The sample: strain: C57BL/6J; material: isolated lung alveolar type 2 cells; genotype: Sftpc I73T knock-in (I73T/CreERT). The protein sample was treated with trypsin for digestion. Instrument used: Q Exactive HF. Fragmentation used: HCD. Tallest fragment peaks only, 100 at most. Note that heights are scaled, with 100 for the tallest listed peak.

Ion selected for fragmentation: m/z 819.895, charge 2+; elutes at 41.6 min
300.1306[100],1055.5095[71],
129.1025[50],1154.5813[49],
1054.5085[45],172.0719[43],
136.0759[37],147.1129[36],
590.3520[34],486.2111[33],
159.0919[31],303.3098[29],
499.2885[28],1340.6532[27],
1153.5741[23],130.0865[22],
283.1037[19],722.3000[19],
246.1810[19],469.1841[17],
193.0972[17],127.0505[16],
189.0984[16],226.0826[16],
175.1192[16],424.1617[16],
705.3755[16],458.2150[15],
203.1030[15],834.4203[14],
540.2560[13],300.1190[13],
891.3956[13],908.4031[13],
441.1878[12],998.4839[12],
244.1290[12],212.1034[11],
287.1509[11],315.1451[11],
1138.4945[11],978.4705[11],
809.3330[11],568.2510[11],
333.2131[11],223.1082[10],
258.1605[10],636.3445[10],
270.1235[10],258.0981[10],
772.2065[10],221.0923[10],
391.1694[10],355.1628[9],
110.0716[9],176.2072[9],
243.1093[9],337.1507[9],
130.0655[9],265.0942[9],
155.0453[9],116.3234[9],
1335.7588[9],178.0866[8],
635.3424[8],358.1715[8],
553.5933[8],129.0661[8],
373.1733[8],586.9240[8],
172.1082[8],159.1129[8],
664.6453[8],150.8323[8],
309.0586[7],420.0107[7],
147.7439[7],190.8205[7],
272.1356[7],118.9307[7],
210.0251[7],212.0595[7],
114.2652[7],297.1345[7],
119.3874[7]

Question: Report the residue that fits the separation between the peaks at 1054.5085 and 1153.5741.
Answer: Between the peaks lies a gap of 99.0656, matching valine (V), for which the residue mass is 99.0684.

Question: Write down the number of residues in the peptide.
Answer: 14 residues long.

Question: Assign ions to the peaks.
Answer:
| m/z | ion |
|---|---|
| 300.1306 | b3 |
| 129.1025 | y1-H2O |
| 1054.5085 | y9 |
| 172.0719 | b2 |
| 136.0759 | immonium Y |
| 147.1129 | y1 |
| 590.3520 | y5 |
| 486.2111 | b4 |
| 159.0919 | immonium W |
| 1153.5741 | y10 |
| 130.0865 | y1-NH3 |
| 283.1037 | b3-NH3 |
| 246.1810 | y2 |
| 469.1841 | b4-NH3 |
| 705.3755 | y6 |
| 458.2150 | a4 |
| 834.4203 | y7 |
| 568.2510 | b5-NH3 |
| 333.2131 | y3 |
| 355.1628 | int EDK-H2O |
| 155.0453 | b2-NH3 |
| 373.1733 | int EDK |
| 272.1356 | a3 |

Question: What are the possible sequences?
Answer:
1. GNQWVGYEDKESVK (99%)

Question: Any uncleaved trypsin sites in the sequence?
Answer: Uncut after K10; total 1.